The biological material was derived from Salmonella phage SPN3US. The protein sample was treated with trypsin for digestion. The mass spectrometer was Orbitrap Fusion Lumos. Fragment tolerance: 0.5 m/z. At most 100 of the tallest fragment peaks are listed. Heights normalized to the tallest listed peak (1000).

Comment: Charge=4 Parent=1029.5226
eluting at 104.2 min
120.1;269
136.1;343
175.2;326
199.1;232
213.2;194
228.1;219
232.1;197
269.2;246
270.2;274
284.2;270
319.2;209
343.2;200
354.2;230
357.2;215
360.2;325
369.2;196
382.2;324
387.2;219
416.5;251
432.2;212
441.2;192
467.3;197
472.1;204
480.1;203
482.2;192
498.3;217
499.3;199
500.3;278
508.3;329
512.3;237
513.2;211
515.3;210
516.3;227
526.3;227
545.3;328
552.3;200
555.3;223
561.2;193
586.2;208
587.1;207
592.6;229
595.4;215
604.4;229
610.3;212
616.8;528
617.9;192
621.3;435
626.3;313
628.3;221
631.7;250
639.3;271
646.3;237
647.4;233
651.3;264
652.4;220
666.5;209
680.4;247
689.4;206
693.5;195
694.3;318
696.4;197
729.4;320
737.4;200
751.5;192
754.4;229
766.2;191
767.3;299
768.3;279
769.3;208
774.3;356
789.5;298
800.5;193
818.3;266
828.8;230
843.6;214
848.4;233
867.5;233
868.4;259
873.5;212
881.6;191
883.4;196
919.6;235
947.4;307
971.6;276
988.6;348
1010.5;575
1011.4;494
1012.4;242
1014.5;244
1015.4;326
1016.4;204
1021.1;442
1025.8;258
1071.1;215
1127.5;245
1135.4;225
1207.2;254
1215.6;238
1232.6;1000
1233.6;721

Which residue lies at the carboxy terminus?
R = arginine.

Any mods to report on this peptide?
No, nothing to report.

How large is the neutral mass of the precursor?
Evaluating 4 × (m/z − 1.00728) gives 4114.061 Da.

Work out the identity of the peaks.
{"y1 +R": 175.2, "y3 +IV": 387.2, "y4 +Q": 515.3, "y5 +M": 646.3, "y6 +Q": 774.3, "y7 +V": 873.5, "y8 +D": 988.6, "y9 +F": 1135.4, "y10 +P": 1232.6, "y10^2": 616.8, "b4": 508.3, "b5 +I": 621.3, "b7 +FL": 881.6, "b7^2": 441.2, "b8 +E": 1010.5, "b13^2": 754.4, "b16^2 +SNE": 919.6, "y5-H2O": 628.3, "y10-NH3": 1215.6, "immonium F": 120.1, "immonium Y": 136.1, "y10+i": 1233.6}

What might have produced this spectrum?
NQHQIFLEPEGLTSNEIYPNGISTSLPFDVQMQIVR (confidence 99%)

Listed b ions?
b4, b5, b7, b8, b13 and b16.